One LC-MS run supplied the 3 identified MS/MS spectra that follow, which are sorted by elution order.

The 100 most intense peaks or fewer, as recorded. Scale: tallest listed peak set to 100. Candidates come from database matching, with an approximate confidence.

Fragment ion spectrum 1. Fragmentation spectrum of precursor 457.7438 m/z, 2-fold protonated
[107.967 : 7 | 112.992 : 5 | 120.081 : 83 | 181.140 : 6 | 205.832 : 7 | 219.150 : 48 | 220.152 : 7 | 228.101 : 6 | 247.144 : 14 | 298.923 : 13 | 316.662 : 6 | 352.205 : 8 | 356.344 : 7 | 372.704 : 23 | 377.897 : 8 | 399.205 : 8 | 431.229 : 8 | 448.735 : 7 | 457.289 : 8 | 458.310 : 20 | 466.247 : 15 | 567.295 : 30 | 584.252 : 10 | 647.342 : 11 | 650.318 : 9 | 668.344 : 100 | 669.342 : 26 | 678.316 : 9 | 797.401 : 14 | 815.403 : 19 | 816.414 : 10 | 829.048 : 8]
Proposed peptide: VFTTNNGR[Label:13C(6)]
Certainty: 99%
Lower-ranked matches: nothing close
PTMs: a heavy SILAC label on R8; Calculated mass: 913.4713 Da; Precursor mass error: +1.9 ppm; Taxon: Homo sapiens; Neutral mass: 913.473 Da
Peak annotations:
120.081	immonium F
181.140	y_1
219.150	a_2
220.152	y_2-H2O
247.144	b_2
352.205	y_3
399.205	y_7-H2O²⁺
431.229	b_4-H2O
448.735	parent-H2O²⁺
466.247	y_4
567.295	y_5
668.344	y_6
669.342	y_6 iso1
797.401	y_7-H2O
815.403	y_7
816.414	y_7 iso1

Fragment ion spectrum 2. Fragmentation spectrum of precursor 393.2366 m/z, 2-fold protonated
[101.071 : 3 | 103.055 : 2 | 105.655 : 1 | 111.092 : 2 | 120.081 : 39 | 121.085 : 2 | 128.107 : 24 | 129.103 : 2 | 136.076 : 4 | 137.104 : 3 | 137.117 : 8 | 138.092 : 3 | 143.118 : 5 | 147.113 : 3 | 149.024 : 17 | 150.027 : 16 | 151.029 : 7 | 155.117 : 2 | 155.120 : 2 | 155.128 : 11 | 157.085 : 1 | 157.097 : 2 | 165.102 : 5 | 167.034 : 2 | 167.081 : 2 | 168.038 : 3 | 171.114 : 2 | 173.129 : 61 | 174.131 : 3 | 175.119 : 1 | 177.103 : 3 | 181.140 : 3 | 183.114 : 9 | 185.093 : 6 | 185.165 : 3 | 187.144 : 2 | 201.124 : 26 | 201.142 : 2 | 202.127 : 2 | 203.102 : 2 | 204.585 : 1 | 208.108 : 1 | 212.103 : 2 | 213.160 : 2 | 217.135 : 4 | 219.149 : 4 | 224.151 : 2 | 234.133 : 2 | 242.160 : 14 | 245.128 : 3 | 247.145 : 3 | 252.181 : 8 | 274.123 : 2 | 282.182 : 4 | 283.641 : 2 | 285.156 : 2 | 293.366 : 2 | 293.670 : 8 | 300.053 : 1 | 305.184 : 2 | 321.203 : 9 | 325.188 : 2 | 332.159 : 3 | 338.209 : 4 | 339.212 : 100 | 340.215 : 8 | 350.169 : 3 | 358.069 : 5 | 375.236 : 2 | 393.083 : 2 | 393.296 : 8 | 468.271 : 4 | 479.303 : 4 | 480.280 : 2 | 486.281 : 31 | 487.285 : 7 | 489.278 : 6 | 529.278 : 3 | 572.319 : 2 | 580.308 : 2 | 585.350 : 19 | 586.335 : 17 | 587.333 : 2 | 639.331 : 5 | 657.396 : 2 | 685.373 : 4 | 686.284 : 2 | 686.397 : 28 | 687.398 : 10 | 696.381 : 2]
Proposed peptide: VTVFPSK[Label:13C(6)15N(2)]
Certainty: 99%
Lower-ranked matches: nothing close
PTMs: a heavy SILAC label on K7; Calculated mass: 784.4574 Da; Precursor mass error: +1.5 ppm; Taxon: Homo sapiens; Neutral mass: 784.459 Da
Peak annotations:
120.081	immonium F
121.085	immonium F iso1
137.117	y_1-H2O
155.128	y_1
157.097	internal PS-CO
167.081	internal PS-H2O
173.129	a_2
174.131	a_2 iso1
183.114	b_2-H2O
185.093	internal PS
201.124	b_2
202.127	b_2 iso1
217.135	internal FP-CO
219.149	internal VF-CO
224.151	y_2-H2O
242.160	y_2
245.128	internal FP
247.145	internal VF
282.182	b_3-H2O
321.203	y_3-H2O
332.159	internal FPS
339.212	y_3
340.215	y_3 iso1
468.271	y_4-H2O
486.281	y_4
487.285	y_4 iso1
585.350	y_5
686.397	y_6
687.398	y_6 iso1

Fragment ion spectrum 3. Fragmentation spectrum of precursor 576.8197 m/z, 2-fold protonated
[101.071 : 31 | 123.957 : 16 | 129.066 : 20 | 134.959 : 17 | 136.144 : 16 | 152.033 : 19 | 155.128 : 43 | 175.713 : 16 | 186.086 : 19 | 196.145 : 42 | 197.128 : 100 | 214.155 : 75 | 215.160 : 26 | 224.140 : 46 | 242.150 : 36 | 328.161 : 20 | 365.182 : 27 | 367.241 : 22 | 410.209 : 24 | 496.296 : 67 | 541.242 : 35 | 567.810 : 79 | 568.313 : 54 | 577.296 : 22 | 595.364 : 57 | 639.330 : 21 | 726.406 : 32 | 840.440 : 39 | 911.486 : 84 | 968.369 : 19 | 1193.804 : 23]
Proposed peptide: QLANMVNNLK[Label:13C(6)15N(2)]
Certainty: 99%
Lower-ranked matches: nothing close
PTMs: a heavy SILAC label on K10; Calculated mass: 1151.6212 Da; Precursor mass error: +3.1 ppm; Taxon: Homo sapiens; Neutral mass: 1151.625 Da
Peak annotations:
101.071	a_1
155.128	y_1
186.086	internal AN
214.155	a_2
215.160	a_2 iso1
224.140	b_2-H2O
242.150	b_2
328.161	internal VNN
496.296	y_4
541.242	b_5-NH3
567.810	parent-H2O²⁺
568.313	parent-H2O²⁺ iso1
595.364	y_5
639.330	b_6-H2O
726.406	y_6
911.486	y_8

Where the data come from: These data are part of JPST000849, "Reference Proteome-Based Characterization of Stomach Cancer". The analysed material came from Homo sapiens. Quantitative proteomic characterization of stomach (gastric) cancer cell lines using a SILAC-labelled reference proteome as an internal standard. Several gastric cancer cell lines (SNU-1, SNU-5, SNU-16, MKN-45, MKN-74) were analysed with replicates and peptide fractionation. Sample conditions: strain: MKN-74; material: cells; health: stomach cancer; fraction: fraction 7. The protein sample was treated with trypsin for digestion. Instrument: Q Exactive (fragmentation by HCD).